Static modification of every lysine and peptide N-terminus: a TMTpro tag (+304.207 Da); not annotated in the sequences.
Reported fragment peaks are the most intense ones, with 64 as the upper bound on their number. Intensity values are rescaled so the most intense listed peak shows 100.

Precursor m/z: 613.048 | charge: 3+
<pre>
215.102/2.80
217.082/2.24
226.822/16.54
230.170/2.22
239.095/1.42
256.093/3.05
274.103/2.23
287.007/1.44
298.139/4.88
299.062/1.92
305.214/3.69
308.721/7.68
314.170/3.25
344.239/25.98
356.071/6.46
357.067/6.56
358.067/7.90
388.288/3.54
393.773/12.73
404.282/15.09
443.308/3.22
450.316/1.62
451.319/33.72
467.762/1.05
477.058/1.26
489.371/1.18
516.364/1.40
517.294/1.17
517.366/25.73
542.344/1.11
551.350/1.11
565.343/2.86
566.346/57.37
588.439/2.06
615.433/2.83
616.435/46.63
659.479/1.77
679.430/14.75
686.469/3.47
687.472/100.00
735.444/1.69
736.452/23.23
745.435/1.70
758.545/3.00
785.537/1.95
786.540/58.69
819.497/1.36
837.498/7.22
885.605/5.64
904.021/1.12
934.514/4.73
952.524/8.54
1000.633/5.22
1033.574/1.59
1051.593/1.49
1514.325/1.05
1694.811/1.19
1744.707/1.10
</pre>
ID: VIVAVVDTGLDK
Match confidence: 0.99
From protein: Subtilisin like serine protease (Bd2545, Q6MK66) | Residues: 156-167 | Order not shown by the fragments: none
Matched peaks: 687.472 b(4); 786.540 b(5); 566.346 y(2); 616.435 b(3); 451.319 y(1); 517.366 b(2); 736.452 y(4); 404.282 b(1); 679.430 y(3); 952.524 y(6); 837.498 y(5); 885.605 b(6); 1000.633 b(7); 934.514 y(6)-H2O; 305.214 whole tag; 314.170 internal VVD; 256.093 internal DTG-H2O; 758.545 a(5); 215.102 internal VD; 217.082 internal DT; 274.103 internal DTG; 588.439 a(3); 659.479 a(4); 1033.574 y(7)-H2O; 1051.593 y(7); 489.371 a(2); 517.294 y(7)-H2O++; 467.762 y(6)-H2O++

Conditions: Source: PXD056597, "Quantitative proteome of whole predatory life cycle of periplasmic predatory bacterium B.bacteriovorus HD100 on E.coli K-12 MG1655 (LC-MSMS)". The sample was prepared from Bdellovibrio bacteriovorus HD100. Conditions of this sample: strain: HD100 and K-12 MG1655; material: cell pellet; genotype: wild type; medium: Ca/HEPES buffer. Peptides were produced with trypsin as the protease. The mass spectrometer used for acquisition was Orbitrap Fusion Lumos.